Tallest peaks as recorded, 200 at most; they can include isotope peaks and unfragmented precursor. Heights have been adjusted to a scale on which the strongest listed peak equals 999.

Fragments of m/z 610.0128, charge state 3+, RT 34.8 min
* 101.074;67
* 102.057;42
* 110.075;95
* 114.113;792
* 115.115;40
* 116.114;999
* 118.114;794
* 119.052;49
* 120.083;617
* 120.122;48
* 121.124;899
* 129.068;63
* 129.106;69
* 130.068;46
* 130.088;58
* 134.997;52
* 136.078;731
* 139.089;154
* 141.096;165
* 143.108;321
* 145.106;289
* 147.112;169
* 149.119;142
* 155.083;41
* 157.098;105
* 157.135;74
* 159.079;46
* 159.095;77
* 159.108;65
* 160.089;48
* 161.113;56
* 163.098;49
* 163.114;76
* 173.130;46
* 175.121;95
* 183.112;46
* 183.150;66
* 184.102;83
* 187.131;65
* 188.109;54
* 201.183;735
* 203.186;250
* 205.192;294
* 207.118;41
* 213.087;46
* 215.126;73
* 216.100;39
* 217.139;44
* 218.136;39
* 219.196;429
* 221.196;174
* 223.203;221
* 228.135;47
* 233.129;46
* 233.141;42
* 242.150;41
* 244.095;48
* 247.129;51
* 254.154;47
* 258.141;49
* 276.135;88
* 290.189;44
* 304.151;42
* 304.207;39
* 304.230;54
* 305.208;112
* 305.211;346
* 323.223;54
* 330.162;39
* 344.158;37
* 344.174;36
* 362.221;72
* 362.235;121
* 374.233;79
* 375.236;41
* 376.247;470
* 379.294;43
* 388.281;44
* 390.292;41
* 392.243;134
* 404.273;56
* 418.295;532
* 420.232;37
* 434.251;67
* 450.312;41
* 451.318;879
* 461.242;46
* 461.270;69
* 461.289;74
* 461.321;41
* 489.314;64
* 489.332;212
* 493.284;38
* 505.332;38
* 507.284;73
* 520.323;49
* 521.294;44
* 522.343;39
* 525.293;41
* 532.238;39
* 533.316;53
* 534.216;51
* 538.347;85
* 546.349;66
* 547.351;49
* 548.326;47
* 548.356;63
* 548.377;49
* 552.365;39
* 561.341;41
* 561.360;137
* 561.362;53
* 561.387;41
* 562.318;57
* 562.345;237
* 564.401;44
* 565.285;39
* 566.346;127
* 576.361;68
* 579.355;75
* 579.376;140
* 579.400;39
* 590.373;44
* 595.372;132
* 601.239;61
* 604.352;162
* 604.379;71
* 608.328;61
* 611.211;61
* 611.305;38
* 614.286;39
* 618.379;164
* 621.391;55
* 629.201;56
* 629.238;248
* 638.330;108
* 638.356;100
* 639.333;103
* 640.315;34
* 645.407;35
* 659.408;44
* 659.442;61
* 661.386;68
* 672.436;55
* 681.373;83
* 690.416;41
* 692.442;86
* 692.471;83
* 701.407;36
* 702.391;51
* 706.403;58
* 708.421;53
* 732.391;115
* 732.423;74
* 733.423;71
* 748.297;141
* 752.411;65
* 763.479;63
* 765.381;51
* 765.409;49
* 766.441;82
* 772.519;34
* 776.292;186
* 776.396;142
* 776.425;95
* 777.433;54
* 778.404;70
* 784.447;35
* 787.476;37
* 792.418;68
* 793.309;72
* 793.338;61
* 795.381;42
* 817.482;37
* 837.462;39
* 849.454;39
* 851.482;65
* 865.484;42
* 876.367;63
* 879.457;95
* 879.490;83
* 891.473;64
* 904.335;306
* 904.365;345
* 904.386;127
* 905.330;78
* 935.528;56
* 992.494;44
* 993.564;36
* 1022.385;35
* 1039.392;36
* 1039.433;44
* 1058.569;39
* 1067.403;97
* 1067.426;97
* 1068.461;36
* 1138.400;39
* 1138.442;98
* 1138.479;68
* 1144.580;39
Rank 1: (itraq8)-LADQFLQEQK(itraq8) (very high)
Monoisotopic mass: 1827.0352 Da | Matched intensity: 25% | Cleavages seen: 8 of 9 | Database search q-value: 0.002 | Taxon: Felis catus | Precursor neutral mass: 1827.017 Da
Assignments:
  114.11 reporter ion
  115.12 reporter ion
  116.11 reporter ion
  118.11 reporter ion
  120.12 reporter ion
  290.19 y2++
  305.21 tag ion
  418.30 b1
  451.32 y1
  489.33 b2
  561.36 y2-H2O
  562.35 y2-NH3
  576.36 a3
  579.38 y2
  604.35 b3
  690.42 y3-H2O
  708.42 y3
  732.42 b4
  733.42 b4 13C
  879.49 b5

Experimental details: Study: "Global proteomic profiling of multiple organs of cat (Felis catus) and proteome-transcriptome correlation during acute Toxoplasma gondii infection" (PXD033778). This sample is of Felis catus origin. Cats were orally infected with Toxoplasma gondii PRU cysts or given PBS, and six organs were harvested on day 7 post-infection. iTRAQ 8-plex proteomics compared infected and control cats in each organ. Tissue lysed in urea/thiourea, trypsin digestion, 8-plex iTRAQ labelling, SCX into 20 fractions, nanoLC on C18, TripleTOF 5600 data-dependent acquisition. The sample: time: 7 days post-infection. The protease used was trypsin. The instrument was TripleTOF 5600.